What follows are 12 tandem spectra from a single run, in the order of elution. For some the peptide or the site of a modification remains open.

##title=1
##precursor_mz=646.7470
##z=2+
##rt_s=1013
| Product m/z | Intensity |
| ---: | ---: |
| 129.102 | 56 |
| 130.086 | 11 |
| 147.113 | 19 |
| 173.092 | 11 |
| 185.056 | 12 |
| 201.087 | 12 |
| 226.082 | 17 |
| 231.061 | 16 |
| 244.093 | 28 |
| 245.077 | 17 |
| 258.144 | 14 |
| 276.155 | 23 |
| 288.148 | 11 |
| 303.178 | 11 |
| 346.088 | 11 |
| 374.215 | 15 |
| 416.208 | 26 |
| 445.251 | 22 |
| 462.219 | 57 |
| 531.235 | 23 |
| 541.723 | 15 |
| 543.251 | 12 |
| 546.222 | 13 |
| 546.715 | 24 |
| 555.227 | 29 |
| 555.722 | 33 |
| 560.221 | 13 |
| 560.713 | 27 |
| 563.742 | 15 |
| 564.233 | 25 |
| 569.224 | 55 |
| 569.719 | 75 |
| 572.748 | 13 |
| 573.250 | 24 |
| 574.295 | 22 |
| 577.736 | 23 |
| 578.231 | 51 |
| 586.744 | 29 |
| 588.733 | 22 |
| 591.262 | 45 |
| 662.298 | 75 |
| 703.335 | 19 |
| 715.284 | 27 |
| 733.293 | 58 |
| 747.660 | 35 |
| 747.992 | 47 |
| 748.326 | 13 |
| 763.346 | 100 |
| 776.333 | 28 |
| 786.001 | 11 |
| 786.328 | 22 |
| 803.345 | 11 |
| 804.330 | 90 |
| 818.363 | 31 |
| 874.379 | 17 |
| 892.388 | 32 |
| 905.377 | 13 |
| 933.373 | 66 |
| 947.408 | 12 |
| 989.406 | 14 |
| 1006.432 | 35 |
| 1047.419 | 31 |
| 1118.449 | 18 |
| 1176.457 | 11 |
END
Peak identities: 231.06 -> b2, 303.18 -> y3, 346.09 -> b3, 374.22 -> y4, 445.25 -> y5, 574.30 -> y6, 703.34 -> y7, 818.36 -> y8, 947.41 -> y9
Rank 1: DDDEDEEAAAGR - highly likely
Bonds covered: 8 of 11; Observed mass: 1291.479 Da; Cleavage: one end was not made by the enzyme

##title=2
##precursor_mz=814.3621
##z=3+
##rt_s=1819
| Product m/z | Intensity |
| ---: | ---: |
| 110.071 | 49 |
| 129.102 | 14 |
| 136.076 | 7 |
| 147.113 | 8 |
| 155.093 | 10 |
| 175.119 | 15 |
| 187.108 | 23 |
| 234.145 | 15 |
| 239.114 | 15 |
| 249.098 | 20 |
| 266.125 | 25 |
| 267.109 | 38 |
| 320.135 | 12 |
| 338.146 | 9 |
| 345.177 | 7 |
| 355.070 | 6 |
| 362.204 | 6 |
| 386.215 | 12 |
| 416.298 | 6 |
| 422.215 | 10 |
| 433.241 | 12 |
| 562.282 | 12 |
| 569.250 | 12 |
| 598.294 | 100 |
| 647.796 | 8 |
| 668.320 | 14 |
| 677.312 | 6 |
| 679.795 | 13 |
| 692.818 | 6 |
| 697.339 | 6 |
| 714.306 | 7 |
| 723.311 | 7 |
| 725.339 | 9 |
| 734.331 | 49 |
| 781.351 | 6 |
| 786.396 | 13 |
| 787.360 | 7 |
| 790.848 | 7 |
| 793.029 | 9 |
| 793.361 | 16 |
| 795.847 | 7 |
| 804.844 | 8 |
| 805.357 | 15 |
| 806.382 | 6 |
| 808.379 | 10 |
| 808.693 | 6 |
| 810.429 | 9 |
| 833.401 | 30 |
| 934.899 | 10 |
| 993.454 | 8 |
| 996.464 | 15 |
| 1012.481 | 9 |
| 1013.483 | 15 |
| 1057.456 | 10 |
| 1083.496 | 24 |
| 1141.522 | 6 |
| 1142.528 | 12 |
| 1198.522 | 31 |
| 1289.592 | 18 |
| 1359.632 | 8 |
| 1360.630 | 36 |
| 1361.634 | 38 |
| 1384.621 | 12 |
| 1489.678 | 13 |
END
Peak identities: 110.07 -> H immonium, 129.10 -> y1-H2O, 136.08 -> Y immonium, 147.11 -> y1, 234.15 -> y2, 249.10 -> b2-NH3, 266.13 -> b2, 345.18 -> y3-NH3, 362.20 -> y3, 422.22 -> b4, 433.24 -> y4, 562.28 -> y5, 569.25 -> b5, 668.32 -> b6, 677.31 -> y6, 725.34 -> b7, 734.33 -> y7, 833.40 -> y8, 996.46 -> y9
Rank 1: HQGVM(ox)VGMGQKDC(cam)YVGDEAQSK selected as M+1 - highly likely
Bonds covered: 14 of 21; Observed mass: 2440.064 Da (M+1 peak)

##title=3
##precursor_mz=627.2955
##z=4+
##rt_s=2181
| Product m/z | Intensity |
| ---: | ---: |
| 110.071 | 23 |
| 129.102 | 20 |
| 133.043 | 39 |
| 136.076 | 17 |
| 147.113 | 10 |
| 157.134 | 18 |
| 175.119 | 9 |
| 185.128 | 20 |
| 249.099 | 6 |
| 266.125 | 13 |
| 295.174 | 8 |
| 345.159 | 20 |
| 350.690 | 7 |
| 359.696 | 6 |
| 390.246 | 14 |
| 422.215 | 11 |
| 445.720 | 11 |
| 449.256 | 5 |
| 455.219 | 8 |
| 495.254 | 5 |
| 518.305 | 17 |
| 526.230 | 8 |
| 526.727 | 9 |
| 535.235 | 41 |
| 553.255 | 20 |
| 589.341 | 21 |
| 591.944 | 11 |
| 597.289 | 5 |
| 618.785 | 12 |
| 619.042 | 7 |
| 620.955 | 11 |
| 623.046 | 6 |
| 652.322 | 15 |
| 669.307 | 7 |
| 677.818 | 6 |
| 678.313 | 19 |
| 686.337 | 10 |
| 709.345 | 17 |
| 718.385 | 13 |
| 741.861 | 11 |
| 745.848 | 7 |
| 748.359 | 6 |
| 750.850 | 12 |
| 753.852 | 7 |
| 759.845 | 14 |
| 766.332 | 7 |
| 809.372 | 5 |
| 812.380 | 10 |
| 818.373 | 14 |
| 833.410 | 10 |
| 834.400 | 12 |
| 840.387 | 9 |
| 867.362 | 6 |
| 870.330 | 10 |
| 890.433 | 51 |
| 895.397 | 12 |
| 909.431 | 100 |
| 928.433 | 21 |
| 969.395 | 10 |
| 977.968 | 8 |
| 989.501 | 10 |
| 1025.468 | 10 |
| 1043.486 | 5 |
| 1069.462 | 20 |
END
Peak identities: -
Rank 1: unassigned
Observed mass: 2505.153 Da

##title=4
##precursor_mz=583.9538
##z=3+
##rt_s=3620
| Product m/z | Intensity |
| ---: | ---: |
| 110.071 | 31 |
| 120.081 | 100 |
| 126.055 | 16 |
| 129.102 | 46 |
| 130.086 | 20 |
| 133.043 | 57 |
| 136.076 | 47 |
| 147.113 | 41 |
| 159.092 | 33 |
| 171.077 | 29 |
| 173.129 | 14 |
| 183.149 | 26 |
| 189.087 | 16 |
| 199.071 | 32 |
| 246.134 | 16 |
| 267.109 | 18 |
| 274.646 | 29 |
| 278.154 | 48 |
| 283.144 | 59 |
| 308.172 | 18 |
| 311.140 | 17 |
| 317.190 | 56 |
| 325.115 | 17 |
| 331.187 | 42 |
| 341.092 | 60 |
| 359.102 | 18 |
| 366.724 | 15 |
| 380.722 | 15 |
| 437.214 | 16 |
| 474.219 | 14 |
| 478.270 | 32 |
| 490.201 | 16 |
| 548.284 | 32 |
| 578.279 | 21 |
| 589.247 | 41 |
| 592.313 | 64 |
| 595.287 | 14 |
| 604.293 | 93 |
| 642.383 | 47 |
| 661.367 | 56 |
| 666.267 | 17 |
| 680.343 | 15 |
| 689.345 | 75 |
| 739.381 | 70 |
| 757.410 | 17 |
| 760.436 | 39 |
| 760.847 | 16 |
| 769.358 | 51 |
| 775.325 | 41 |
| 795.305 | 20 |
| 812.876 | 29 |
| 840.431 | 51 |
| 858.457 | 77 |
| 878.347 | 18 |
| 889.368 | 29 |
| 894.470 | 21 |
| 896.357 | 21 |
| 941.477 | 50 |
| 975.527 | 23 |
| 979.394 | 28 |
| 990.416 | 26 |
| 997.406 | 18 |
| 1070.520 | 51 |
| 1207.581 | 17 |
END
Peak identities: 110.07 -> H immonium, 120.08 -> F immonium, 129.10 -> y1-H2O, 130.09 -> y1-NH3, 147.11 -> y1, 189.09 -> a2, 199.07 -> b2-H2O, 278.15 -> y2, 308.17 -> int GIH, 437.21 -> int GIHE, 478.27 -> y4, 578.28 -> parent-NH3+++, 592.31 -> y5, 595.29 -> y10-H2O++, 604.29 -> y10++, 680.34 -> b6, 689.35 -> y12++, 739.38 -> y6, 840.43 -> y7, 941.48 -> y8, 1070.52 -> y9, 1207.58 -> y10
Rank 1: ESRGIHETTFNSIMK - highly likely
Bonds covered: 10 of 14; Observed mass: 1748.840 Da; Cleavage: one end was not made by the enzyme

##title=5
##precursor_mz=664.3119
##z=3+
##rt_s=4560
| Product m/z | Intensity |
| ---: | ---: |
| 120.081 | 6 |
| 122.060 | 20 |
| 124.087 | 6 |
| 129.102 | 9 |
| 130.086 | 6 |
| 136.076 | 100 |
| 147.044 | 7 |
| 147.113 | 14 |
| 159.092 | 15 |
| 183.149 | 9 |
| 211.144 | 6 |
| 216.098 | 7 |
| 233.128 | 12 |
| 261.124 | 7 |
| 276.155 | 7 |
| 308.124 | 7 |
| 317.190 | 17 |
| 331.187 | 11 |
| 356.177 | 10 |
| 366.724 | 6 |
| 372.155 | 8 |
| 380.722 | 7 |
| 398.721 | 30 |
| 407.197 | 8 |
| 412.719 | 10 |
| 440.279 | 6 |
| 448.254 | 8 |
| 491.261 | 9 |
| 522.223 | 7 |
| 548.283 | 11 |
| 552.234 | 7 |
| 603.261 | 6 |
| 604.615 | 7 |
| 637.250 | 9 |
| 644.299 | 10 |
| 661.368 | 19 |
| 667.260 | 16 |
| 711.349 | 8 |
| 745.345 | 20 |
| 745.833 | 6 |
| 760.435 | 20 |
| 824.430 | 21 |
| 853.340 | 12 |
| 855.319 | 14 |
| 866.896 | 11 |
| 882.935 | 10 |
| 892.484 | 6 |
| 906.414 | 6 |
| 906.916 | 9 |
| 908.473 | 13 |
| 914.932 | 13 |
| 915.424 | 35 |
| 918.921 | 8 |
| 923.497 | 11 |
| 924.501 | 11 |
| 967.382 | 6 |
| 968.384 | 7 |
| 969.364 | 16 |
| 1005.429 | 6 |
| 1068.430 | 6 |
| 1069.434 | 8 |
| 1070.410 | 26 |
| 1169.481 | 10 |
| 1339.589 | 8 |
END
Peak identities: 129.10 -> y1-H2O, 130.09 -> y1-NH3, 136.08 -> Y immonium, 147.11 -> y1, 159.09 -> W immonium, 233.13 -> a2, 261.12 -> b2, 276.16 -> y2, 552.23 -> y4, 603.26 -> y5-CH4SO, 667.26 -> y5, 711.35 -> b12-H2O++, 853.34 -> y6, 923.50 -> b8, 924.50 -> b8 iso1, 967.38 -> y7, 968.38 -> y7 iso1, 1068.43 -> y8, 1069.43 -> y8 iso1
Rank 1: YPIEHGIITNWDD(me)M(ox)EK - less likely / YPIEHGIITNWDDM(ox)E(me)K - less likely
The fragments leave the site open.
Observed mass: 1989.914 Da

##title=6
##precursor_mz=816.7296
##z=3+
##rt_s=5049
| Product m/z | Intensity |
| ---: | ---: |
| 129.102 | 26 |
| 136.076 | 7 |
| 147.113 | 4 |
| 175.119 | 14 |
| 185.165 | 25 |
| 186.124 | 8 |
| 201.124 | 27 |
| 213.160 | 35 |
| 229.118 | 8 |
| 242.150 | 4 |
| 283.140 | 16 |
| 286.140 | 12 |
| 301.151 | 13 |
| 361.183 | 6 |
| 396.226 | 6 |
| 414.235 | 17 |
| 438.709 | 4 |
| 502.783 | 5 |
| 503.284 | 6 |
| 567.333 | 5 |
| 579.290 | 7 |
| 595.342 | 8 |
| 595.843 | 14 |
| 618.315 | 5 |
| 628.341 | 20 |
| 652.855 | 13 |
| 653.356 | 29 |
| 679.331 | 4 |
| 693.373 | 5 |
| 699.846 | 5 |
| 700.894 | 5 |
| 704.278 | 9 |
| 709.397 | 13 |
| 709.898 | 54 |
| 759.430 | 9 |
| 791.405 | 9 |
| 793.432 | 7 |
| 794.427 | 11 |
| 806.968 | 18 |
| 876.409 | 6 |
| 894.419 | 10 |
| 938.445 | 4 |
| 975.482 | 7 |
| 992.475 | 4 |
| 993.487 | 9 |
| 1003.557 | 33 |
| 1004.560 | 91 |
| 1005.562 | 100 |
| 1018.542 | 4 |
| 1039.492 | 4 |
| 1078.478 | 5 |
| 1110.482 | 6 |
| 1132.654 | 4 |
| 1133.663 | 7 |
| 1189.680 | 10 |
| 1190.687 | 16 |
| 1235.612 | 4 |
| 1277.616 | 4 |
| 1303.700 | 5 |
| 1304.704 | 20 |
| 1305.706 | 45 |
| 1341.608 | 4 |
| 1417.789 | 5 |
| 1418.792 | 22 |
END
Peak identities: 136.08 -> Y immonium, 175.12 -> y1, 361.18 -> y3, 628.34 -> y6, 791.41 -> y7
Rank 1: KDLYANTVLSC(cam)GTTMYPGIADR selected as M+2 - more likely than not
Observed mass: 2447.167 Da (M+2 peak)

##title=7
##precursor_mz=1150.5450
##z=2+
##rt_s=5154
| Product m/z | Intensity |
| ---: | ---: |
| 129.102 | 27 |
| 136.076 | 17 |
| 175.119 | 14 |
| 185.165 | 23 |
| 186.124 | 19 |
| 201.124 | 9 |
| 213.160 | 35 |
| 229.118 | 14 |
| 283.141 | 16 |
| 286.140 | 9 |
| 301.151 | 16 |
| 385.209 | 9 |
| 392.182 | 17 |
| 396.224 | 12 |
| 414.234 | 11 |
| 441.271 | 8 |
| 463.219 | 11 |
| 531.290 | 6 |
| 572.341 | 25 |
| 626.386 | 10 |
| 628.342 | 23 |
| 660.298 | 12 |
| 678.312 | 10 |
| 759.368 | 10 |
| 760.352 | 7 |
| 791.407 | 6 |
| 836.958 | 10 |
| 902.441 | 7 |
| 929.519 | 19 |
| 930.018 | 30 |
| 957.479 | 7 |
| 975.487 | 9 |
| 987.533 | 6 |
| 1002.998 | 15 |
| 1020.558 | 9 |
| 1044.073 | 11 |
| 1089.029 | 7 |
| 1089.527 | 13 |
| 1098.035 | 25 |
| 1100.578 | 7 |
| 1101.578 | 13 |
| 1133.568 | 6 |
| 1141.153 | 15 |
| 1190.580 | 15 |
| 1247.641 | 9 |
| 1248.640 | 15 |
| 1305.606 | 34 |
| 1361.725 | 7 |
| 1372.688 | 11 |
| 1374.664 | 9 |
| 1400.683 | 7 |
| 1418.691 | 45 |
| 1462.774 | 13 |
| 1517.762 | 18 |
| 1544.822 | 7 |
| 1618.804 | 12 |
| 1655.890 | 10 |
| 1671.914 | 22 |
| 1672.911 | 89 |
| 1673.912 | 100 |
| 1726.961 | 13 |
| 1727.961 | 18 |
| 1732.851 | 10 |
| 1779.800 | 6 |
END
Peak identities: 136.08 -> Y immonium, 175.12 -> y1, 201.12 -> a2, 229.12 -> b2, 392.18 -> b3, 463.22 -> b4, 531.29 -> y5, 628.34 -> y6, 660.30 -> b6-H2O, 678.31 -> b6, 759.37 -> b7-H2O, 760.35 -> b7-NH3, 791.41 -> y7
Rank 1: DLYANTVLSC(cam)GT(-h2o)TMYPGIADR - less likely / DLYANTVLSC(cam)GTT(-h2o)MYPGIADR - less likely / DLYANTVLS(-h2o)C(cam)GTTMYPGIADR - less likely
The fragments leave the site open.
Observed mass: 2299.075 Da

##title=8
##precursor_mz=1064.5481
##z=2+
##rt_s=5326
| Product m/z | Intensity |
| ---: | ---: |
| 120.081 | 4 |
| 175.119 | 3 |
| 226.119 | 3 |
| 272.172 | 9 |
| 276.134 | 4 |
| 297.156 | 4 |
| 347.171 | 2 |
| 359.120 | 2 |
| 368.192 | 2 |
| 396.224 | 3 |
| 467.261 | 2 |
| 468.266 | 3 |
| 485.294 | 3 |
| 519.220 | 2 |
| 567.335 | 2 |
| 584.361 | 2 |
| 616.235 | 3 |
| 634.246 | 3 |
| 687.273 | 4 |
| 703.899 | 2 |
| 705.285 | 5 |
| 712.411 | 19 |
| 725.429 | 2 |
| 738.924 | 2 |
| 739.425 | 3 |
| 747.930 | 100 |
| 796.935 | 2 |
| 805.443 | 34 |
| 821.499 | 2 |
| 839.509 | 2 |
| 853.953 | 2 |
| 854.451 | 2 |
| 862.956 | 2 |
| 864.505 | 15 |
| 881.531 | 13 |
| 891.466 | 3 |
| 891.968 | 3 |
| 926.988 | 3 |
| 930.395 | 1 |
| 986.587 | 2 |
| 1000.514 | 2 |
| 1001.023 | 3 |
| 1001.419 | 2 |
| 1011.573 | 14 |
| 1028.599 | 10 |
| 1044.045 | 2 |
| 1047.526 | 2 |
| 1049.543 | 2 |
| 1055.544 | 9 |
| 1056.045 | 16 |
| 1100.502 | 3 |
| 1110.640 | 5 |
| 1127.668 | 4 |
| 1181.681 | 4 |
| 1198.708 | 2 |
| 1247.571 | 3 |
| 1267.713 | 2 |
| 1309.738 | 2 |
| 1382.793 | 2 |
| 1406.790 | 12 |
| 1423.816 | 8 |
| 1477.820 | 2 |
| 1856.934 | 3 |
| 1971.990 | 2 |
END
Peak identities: 120.08 -> F immonium, 175.12 -> y1, 226.12 -> int PQ, 272.17 -> y2, 276.13 -> b3, 297.16 -> int APQ, 347.17 -> b4, 359.12 -> int AGDD, 368.19 -> int APQA, 396.22 -> int PQAV, 468.27 -> y4-NH3, 485.29 -> y4, 519.22 -> b6, 567.34 -> y5-NH3, 584.36 -> y5, 616.24 -> b7-H2O, 634.25 -> b7, 687.27 -> b8-H2O, 703.90 -> y13-NH3++, 705.29 -> b8, 712.41 -> y13++, 738.92 -> y14-H2O++, 739.43 -> y14-H2O++ iso1, 747.93 -> y14++, 796.94 -> y15-NH3++, 805.44 -> y15++, 853.95 -> y16-H2O++, 854.45 -> y16-NH3++, 862.96 -> y16++, 864.51 -> y8-NH3, 881.53 -> y8, 891.47 -> y17++, 891.97 -> y17++ iso1, 926.99 -> y18++, 930.40 -> b10, 1000.51 -> y19++, 1001.02 -> y19++ iso1, 1011.57 -> y9-NH3, 1028.60 -> y9, 1055.54 -> parent-H2O++, 1056.05 -> parent-NH3++, 1100.50 -> b12, 1110.64 -> y10-NH3, 1127.67 -> y10, 1181.68 -> y11-NH3, 1198.71 -> y11, 1247.57 -> b13, 1309.74 -> y12-NH3, 1406.79 -> y13-NH3, 1423.82 -> y13, 1477.82 -> y14-NH3, 1856.93 -> b19
Rank 1: AGFAGDDAPQAVFPSIVGRPR - more likely than not
Observed mass: 2127.082 Da

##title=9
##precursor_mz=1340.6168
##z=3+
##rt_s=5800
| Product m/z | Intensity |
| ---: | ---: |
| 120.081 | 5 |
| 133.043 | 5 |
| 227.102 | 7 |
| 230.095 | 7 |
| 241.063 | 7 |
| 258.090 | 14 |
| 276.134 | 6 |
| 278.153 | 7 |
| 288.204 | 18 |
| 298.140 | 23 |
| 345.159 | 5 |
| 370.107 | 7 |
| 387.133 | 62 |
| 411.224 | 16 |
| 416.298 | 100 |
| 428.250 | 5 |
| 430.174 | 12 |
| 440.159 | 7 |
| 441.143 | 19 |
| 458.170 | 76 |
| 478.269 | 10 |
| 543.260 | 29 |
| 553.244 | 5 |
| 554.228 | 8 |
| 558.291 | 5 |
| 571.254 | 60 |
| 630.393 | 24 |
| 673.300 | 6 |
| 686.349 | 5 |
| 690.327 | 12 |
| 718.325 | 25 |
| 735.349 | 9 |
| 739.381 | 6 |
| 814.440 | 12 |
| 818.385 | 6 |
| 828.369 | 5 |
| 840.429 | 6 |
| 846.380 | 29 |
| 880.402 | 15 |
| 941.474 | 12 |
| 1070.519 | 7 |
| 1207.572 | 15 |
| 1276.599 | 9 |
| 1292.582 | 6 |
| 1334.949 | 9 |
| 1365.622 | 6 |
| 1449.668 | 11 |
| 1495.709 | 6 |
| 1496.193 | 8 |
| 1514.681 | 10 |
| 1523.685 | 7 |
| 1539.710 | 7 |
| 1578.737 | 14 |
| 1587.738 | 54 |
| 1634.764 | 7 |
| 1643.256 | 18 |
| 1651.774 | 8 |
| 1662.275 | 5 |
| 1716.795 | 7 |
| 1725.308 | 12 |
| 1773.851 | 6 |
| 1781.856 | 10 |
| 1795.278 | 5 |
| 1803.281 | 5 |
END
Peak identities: 120.08 -> F immonium, 133.04 -> a1, 227.10 -> int PE, 230.10 -> a2, 258.09 -> b2, 276.13 -> int FQ, 288.20 -> y2, 298.14 -> int PEA, 387.13 -> b3, 411.22 -> int PEAL, 430.17 -> a4, 440.16 -> b4-H2O, 458.17 -> b4, 543.26 -> a5, 553.24 -> b5-H2O, 558.29 -> int PEALF, 571.25 -> b5, 686.35 -> int PEALFQ, 690.33 -> a6, 718.33 -> b6, 818.39 -> a7, 828.37 -> b7-H2O, 846.38 -> b7, 1334.95 -> parent-NH3+++, 1365.62 -> y23++, 1495.71 -> y25++, 1578.74 -> y27-H2O++, 1587.74 -> y27++, 1643.26 -> y28-NH3++, 1651.77 -> y28++, 1716.80 -> y29-NH3++, 1725.31 -> y29++, 1781.86 -> y30++
Rank 1: C(cam)PEALFQPSFLGMESC(cam)GIHE(me)TTFNSIM(ox)KC(cam)DVDIR - less likely / C(cam)PEALFQPSFLGM(ox)ESC(cam)GIHE(me)TTFNSIMKC(cam)DVDIR - less likely / C(cam)PEALFQPSFLGM(ox)E(me)SC(cam)GIHETTFNSIMKC(cam)DVDIR - less likely
The fragments leave the site open.
Observed mass: 4018.829 Da

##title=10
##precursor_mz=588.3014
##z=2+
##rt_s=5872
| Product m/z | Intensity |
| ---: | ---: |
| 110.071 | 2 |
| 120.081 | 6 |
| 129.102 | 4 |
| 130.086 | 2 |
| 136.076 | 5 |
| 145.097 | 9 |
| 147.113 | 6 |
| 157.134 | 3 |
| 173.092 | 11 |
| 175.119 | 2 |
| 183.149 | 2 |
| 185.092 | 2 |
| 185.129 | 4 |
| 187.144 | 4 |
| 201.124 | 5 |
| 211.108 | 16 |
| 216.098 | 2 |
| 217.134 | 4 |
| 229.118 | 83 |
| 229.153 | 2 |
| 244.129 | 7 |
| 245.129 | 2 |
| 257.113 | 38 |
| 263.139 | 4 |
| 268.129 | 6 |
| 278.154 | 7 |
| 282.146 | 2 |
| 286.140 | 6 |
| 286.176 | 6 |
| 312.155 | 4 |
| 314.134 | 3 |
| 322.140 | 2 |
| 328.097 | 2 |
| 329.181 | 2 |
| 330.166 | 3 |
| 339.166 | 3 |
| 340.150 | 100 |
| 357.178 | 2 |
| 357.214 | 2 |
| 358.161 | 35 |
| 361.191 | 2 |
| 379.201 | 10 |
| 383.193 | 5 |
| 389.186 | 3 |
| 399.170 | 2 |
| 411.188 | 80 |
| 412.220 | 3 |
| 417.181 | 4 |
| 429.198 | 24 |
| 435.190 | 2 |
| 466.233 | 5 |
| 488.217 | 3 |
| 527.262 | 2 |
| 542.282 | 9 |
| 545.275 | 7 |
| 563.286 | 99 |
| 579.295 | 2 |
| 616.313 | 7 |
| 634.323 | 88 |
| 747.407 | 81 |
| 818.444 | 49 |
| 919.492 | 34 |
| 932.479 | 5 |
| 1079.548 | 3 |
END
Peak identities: 129.10 -> y1-H2O, 130.09 -> y1-NH3, 145.10 -> int TA-CO, 147.11 -> y1, 157.13 -> int AL-CO, 173.09 -> int TA, 185.09 -> int PS, 185.13 -> int AL, 201.12 -> int VT, 229.12 -> a2, 257.11 -> b2, 268.13 -> int PST-H2O, 278.15 -> y2, 282.15 -> y5++, 286.14 -> int PST, 286.18 -> int TAL, 330.17 -> a3, 340.15 -> b3-H2O, 357.18 -> int APST, 357.21 -> int TALA, 358.16 -> b3, 361.19 -> y3-H2O, 379.20 -> y3, 411.19 -> b4-H2O, 417.18 -> int PSTM, 429.20 -> b4, 466.23 -> y4, 542.28 -> b5, 545.28 -> y5-H2O, 563.29 -> y5, 579.30 -> parent-H2O++, 616.31 -> y6-H2O, 634.32 -> y6, 747.41 -> y7, 818.44 -> y8, 919.49 -> y9
Rank 1: (fo)-EVTALAPSTMK - highly likely
Bonds covered: 9 of 10; Observed mass: 1174.588 Da

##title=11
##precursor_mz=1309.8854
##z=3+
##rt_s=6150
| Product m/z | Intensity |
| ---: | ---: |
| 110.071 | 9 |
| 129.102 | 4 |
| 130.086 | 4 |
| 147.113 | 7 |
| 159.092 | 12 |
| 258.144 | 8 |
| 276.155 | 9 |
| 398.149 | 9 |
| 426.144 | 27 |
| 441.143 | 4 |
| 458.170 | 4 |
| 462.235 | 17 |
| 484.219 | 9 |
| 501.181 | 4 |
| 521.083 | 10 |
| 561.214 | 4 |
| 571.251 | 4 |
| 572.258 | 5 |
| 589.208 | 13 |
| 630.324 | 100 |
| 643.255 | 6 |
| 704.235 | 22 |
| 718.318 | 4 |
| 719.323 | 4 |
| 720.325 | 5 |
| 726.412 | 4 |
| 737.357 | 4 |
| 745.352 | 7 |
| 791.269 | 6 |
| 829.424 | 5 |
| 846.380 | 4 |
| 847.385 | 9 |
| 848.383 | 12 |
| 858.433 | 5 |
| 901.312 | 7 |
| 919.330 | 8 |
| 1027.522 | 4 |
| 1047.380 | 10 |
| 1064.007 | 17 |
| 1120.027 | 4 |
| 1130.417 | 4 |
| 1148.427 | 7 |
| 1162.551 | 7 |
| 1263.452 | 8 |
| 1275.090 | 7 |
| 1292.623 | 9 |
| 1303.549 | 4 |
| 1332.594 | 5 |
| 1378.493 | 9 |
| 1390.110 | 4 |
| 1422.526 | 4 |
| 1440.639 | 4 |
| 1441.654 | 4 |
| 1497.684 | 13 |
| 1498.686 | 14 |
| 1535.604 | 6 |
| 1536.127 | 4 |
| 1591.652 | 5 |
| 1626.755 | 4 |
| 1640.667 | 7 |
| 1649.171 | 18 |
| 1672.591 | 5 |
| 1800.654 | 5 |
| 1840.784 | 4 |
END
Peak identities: 110.07 -> H immonium, 129.10 -> y1-H2O, 130.09 -> y1-NH3, 147.11 -> y1, 159.09 -> W immonium, 258.14 -> y2-H2O, 276.16 -> y2, 462.24 -> y3, 484.22 -> int PAWE, 630.32 -> y5, 745.35 -> y6, 858.43 -> y7, 1064.01 -> y17++, 1275.09 -> y20++, 1332.59 -> y21++, 1422.53 -> b22++, 1535.60 -> b24++, 1640.67 -> b26-H2O++
Rank 1: (fo)-M(ox)DHYDSQQTNDYMQPEEDWDRDLLLDPAWEK - less likely
Observed mass: 3926.634 Da

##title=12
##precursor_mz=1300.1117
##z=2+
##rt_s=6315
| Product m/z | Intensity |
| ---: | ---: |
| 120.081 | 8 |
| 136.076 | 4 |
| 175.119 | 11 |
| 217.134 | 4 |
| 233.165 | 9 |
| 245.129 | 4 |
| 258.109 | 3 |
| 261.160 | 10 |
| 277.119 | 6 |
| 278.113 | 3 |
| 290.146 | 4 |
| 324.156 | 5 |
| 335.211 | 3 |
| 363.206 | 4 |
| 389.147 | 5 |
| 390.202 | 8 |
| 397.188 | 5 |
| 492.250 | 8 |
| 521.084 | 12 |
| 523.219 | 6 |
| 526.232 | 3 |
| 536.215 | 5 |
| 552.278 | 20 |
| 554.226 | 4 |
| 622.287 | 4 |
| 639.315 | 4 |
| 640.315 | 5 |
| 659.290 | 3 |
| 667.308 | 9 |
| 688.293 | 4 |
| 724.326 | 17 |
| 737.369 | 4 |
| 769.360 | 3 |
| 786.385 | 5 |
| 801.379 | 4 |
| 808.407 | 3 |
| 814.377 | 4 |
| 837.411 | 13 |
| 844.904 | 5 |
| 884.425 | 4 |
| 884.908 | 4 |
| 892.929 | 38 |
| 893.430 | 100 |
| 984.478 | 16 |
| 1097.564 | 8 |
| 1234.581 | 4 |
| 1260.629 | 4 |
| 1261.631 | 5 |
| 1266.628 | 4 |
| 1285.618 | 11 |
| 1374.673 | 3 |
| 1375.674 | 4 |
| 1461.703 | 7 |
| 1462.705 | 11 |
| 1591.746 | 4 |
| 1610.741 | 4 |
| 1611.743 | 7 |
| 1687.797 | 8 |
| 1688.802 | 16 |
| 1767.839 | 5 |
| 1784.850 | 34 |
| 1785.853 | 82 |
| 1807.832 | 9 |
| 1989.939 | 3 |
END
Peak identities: 120.08 -> F immonium, 136.08 -> Y immonium, 175.12 -> y1, 217.13 -> int FP-CO, 233.17 -> a2, 245.13 -> int FP, 261.16 -> b2, 277.12 -> int FE, 278.11 -> int NY, 290.15 -> y2, 324.16 -> int PPE, 390.20 -> b3, 552.28 -> y4, 639.32 -> a6, 640.32 -> a6 iso1, 667.31 -> b6, 688.29 -> int PPESNY, 724.33 -> y6, 786.39 -> a7, 814.38 -> b7, 837.41 -> y7, 892.93 -> y15++, 893.43 -> y15++ iso1, 984.48 -> y8, 1097.56 -> y9, 1260.63 -> y10, 1261.63 -> y10 iso1, 1374.67 -> y11, 1375.67 -> y11 iso1, 1461.70 -> y12, 1462.71 -> y12 iso1, 1687.80 -> y14, 1688.80 -> y14 iso1, 1767.84 -> y15-NH3, 1784.85 -> y15, 1785.85 -> y15 iso1
Rank 1: LFEYGGFPPESNYLFLGDYVDR selected as M+1 - highly likely
Bonds covered: 15 of 21; Observed mass: 2598.209 Da (M+1 peak)

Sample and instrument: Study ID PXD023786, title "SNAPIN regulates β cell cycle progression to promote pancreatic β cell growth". The biological source of the sample is Mus musculus. Protease for the digest: trypsin. For these measurements the instrument was Orbitrap Fusion Lumos and fragmentation was done by HCD.